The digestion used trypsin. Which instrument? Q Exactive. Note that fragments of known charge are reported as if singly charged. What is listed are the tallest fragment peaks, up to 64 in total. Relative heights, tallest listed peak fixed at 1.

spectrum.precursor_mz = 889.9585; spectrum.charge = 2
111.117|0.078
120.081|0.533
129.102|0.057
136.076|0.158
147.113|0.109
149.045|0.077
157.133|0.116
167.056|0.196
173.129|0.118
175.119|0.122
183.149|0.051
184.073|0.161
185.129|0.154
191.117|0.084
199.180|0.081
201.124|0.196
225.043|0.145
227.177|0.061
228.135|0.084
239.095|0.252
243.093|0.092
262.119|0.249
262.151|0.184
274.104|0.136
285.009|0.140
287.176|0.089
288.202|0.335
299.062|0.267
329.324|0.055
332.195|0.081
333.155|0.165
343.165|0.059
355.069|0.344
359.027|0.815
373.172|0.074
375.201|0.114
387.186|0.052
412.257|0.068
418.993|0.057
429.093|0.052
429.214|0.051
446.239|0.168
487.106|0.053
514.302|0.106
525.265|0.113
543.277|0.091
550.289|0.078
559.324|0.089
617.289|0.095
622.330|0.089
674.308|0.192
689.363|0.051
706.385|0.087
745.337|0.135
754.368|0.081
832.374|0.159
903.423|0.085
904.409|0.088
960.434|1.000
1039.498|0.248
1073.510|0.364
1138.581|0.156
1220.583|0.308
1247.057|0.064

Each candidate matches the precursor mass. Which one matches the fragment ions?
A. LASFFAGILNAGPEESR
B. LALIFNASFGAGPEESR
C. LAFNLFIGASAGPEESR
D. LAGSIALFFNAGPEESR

Best fit: C
Per candidate, the matched b and y ions number 8 for A, 6 for B, 15 for C and 6 for D.

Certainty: very high, 99%
Peak labels:
imm. F 120.081
a2 157.133
y1 175.119
b2 185.129
y2 262.151
b3 332.195
internal-AFN 333.155
internal-FNL 375.201
b4-NH3 429.214
b4 446.239
b5 559.324
y5 617.289
y6 674.308
b6-NH3 689.363
b6 706.385
y7 745.337
y8 832.374
y9 903.423
y10 960.434
y11 1073.510
y12 1220.583